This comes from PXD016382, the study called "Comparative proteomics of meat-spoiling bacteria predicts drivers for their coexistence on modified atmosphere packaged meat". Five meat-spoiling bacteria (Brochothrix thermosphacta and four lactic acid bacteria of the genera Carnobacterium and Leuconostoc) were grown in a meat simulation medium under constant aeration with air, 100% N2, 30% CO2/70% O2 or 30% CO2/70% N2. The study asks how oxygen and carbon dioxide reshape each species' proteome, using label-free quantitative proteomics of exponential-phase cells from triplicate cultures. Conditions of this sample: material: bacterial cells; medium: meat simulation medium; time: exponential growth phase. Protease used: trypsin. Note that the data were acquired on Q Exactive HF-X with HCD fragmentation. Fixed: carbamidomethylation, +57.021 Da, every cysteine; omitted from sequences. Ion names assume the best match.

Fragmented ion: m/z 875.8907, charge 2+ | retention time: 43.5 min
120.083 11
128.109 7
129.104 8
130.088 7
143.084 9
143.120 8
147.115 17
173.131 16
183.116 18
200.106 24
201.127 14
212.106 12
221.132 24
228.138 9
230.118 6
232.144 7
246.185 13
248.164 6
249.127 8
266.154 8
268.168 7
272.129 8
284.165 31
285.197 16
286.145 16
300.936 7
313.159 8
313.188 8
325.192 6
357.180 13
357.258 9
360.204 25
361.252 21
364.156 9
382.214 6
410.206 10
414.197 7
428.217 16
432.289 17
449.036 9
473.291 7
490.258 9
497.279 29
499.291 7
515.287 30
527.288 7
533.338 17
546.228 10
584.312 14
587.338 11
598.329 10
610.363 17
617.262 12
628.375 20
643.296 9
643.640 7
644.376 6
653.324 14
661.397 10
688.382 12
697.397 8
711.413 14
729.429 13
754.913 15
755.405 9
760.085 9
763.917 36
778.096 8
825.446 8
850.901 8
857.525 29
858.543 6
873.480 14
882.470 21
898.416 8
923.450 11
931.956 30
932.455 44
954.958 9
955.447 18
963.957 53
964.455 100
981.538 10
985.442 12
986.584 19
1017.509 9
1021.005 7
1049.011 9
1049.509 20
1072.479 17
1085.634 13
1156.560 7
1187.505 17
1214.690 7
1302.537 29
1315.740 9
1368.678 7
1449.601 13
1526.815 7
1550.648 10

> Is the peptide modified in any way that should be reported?
Negative.

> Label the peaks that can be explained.
* 147.115 = y1
* 246.185 = y2
* 490.258 = y4
* 653.324 = y5
* 898.416 = y7
* 985.442 = y8
* 1072.479 = y9
* 1187.505 = y10
* 1302.537 = y11
* 1449.601 = y12
* 1550.648 = y13
* 201.127 = b2
* 129.104 = y1-H2O
* 130.088 = y1-NH3
* 183.116 = b2-H2O
* 284.165 = b3-H2O
* 173.131 = a2
* 120.083 = imm F

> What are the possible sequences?
* VTTFDDSSNMYEDVK	very strong, 99%
Probable co-eluting peptide: AAGLDVGLPEGQM[Oxidation]GNSEVGHTNIGAGR, 3+, precursor 875.10. Ions: b2 143.084, b3 200.106, y2 232.144, y4 360.204, b5 428.217, y5 473.291, b6 527.288, b7 584.312, y6 587.338, y7 688.382, b8 697.397, y8 825.446, y9 882.470, y10 981.538, y14 1368.678